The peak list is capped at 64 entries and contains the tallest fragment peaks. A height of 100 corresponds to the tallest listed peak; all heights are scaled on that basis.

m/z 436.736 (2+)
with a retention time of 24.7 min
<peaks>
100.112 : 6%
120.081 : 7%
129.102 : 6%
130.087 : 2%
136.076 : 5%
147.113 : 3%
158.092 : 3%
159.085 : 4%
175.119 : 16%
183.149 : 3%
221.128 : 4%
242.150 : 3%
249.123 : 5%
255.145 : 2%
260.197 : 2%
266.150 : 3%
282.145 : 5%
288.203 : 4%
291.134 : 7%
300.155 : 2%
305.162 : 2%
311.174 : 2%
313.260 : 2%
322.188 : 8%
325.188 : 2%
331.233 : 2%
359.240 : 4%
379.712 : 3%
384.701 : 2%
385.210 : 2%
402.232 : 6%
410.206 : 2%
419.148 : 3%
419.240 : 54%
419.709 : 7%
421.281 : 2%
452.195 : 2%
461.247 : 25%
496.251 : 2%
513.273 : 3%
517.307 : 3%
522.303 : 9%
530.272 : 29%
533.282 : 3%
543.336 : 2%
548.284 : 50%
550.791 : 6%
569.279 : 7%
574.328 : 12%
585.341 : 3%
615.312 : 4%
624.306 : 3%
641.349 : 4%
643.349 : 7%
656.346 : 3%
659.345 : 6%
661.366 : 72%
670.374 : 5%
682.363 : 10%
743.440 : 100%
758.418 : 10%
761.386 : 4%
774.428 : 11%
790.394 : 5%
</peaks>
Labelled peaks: y5 = 661.37; y3 = 419.24; y4 = 548.28; y4-H2O = 530.27; y1 = 175.12; y6 = 758.42; y2 = 322.19; immonium F = 120.08; y6²⁺ = 379.71; y1-NH3 = 158.09; b3 = 325.19; y2-NH3 = 305.16
Proposed sequence: NPLEPFR
How sure: very strong, 99%
Modified residues: none
Elemental formula: C40H61N11O11
Theoretical neutral mass: 871.4552 Da
Cleavages seen: 6 of 6
Protein match: Tr-type G domain-containing protein (CHLRE_06g284750v5, A0A2K3DPW5)
Residues: 372-378
Organism: Chlamydomonas reinhardtii
Neutral mass: 871.457 Da

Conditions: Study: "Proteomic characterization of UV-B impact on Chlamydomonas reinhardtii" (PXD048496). Sampled organism(s): Chlamydomonas reinhardtii. Experimental condition: material: cells, membrane-enriched pellet; treatment: UV-B; time: 16 h; medium: High Salt Medium. Enzyme: trypsin. Mass spectrometer: Q Exactive HF.